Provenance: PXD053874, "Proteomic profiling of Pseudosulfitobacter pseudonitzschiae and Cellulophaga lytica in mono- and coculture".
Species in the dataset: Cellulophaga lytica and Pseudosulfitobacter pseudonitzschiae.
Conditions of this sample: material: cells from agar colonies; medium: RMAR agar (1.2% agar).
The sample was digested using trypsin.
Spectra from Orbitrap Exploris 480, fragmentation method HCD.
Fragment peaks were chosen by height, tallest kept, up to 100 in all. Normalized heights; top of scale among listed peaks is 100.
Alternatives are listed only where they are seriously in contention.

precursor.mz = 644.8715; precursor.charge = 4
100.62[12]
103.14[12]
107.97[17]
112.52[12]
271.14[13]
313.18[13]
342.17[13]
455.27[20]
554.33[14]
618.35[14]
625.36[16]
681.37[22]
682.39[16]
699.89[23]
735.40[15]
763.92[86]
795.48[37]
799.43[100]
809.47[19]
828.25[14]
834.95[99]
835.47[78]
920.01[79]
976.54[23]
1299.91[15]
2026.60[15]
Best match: IGIAAQALGIAAGAYELALKYSKQR [99%]
Modifications: none; Backbone bonds with an ion: 12 of 24; From protein: Cyclohex-1-ene-1-carbonyl-CoA dehydrogenase (Celly_2036, F0RDU7); Location: 244-268; Protein's organism: Cellulophaga lytica; Measured neutral mass: 2575.457 Da; Residues the ladder does not order: I1-Q6, E16-L19, Y21-R25
Ions assigned: 313.18 [int QAL]; 554.33 [b_6]; 618.35 [y_10++]; 625.36 [b_7]; 681.37 [y_5]; 699.89 [y_11++]; 735.40 [y_12++]; 763.92 [y_13++]; 795.48 [b_9]; 799.43 [y_14++]; 809.47 [y_6]; 834.95 [y_15++]; 920.01 [y_17++]; 976.54 [y_18++]